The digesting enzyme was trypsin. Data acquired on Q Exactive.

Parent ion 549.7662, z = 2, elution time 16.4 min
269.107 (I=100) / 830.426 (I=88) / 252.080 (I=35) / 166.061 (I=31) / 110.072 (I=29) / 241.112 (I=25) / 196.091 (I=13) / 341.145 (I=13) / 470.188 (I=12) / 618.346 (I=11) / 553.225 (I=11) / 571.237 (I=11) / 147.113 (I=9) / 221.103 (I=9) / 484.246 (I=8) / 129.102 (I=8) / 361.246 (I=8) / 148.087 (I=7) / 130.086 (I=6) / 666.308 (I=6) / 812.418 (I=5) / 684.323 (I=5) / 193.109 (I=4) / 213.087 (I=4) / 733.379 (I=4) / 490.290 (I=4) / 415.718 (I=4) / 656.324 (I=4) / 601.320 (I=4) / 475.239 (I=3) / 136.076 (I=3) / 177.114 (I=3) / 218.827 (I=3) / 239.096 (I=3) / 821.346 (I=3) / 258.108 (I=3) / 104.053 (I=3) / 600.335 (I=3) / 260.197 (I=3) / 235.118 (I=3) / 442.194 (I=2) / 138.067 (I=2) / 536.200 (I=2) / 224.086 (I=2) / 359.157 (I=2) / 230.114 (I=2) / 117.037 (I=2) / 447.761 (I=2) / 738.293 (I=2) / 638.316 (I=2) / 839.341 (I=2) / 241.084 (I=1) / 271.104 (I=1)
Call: MHPDQETLK, probability 99%
Modified residues: none
Elemental formula: C46H75N13O16S
Calculated mass: 1097.5175 Da
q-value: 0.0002
Residues the ladder does not order: none
Peaks accounted for:
269.107 (I=100) b2 / 830.426 (I=88) y7 / 252.080 (I=35) ? / 166.061 (I=31) ? / 110.072 (I=29) immonium H / 241.112 (I=25) a2 / 196.091 (I=13) ? / 341.145 (I=13) int PDQ / 470.188 (I=12) int PDQE / 618.346 (I=11) y5 / 553.225 (I=11) ? / 571.237 (I=11) int PDQET / 147.113 (I=9) y1 / 221.103 (I=9) ? / 484.246 (I=8) y8^2 / 129.102 (I=8) y1-H2O / 361.246 (I=8) y3 / 148.087 (I=7) ? / 130.086 (I=6) y1-NH3 / 666.308 (I=6) ? / 812.418 (I=5) y7-H2O / 684.323 (I=5) int PDQETL / 193.109 (I=4) ? / 213.087 (I=4) int PD / 733.379 (I=4) y6 / 490.290 (I=4) y4 / 415.718 (I=4) y7^2 / 656.324 (I=4) ? / 601.320 (I=4) y5-NH3 / 475.239 (I=3) y8-H2O^2 / 136.076 (I=3) ? / 177.114 (I=3) ? / 218.827 (I=3) ? / 239.096 (I=3) ? / 821.346 (I=3) ? / 258.108 (I=3) int QE / 104.053 (I=3) immonium M / 600.335 (I=3) y5-H2O / 260.197 (I=3) y2 / 235.118 (I=3) int HP / 442.194 (I=2) ? / 138.067 (I=2) ? / 536.200 (I=2) ? / 224.086 (I=2) ? / 359.157 (I=2) int QET / 230.114 (I=2) int QE-CO / 117.037 (I=2) ? / 447.761 (I=2) ? / 738.293 (I=2) b6 / 638.316 (I=2) ? / 839.341 (I=2) b7 / 241.084 (I=1) ? / 271.104 (I=1) ?